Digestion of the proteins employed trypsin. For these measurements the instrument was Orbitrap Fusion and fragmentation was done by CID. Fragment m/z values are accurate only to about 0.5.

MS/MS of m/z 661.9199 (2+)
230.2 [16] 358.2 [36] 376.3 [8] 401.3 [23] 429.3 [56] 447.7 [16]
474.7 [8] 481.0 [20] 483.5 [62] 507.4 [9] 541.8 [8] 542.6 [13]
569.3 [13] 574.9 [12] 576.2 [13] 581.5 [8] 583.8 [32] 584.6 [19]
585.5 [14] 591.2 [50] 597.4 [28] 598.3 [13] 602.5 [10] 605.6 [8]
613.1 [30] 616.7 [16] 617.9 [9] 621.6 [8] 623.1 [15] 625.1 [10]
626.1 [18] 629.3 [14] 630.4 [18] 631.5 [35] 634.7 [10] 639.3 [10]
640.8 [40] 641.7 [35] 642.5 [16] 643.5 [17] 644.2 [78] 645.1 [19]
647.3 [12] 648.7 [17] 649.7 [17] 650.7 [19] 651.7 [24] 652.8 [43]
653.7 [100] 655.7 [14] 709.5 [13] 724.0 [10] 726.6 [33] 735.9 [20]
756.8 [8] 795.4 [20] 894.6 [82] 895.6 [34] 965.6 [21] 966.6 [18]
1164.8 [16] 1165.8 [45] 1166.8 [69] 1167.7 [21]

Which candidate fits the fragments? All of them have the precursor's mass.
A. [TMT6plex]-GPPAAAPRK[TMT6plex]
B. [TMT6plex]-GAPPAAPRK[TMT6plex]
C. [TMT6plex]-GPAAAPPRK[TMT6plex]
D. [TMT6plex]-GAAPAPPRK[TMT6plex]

(D)

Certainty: fairly high
Ions assigned: 376.3 is y1 +K[TMT6plex]; 726.6 is y4 +PPR; 894.6 is y6 +PA; 965.6 is y7 +A; 483.5 is y7^2; 358.2 is b2 +[TMT6plex]-GA; 429.3 is b3 +A; 597.4 is b5 +PA; 709.5 is y4-NH3; 401.3 is a3; 569.3 is a5; 652.8 is precursor-H2O^2; 598.3 is b5+i; 895.6 is y6+i